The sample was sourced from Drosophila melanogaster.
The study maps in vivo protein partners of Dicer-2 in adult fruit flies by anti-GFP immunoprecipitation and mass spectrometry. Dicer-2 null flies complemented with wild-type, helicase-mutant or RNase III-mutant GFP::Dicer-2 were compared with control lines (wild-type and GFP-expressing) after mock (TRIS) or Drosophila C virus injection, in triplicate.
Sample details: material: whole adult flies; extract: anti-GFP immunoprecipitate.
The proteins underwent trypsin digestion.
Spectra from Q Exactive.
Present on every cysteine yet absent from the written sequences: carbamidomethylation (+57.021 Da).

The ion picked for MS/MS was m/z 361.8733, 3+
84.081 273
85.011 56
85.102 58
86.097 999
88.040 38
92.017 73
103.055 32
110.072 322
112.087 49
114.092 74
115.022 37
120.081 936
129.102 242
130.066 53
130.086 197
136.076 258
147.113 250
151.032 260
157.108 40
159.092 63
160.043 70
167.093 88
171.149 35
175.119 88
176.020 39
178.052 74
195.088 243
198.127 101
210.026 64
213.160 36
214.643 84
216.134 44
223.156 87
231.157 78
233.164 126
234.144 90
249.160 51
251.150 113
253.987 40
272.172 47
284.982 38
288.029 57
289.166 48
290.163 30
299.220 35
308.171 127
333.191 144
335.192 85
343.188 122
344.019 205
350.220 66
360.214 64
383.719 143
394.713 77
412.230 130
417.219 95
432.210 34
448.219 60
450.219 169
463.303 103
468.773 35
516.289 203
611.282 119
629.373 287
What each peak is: y1+ +R at 175.119, y3+ +NQ at 417.219, y4+ +V at 516.289, y5+ +L at 629.373, y6++ +H at 383.719, y7++ +G at 412.230, y8++ +I at 468.773, y1-H2O+ at 157.108, a2+ at 233.164, internal GH-CO at 167.093, internal GH at 195.088, internal LV at 213.160, internal HL-CO at 223.156, internal HL at 251.150, internal IGH at 308.171, internal HLV at 350.220, Imm-L/I at 86.097, Imm-H at 110.072, Imm-R-NH3 at 112.087, Imm-F at 120.081
Possible peptides:
1. FIGHLVNQR - 0.99
PTMs: none
Explained intensity: 50%
Cleavages seen: 7 of 8
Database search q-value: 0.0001
From protein: Pre-mRNA-splicing factor CWC22 homolog (ncm, Q9VJ87)
Position in protein: 516-524
Order not shown by the fragments: N7-Q8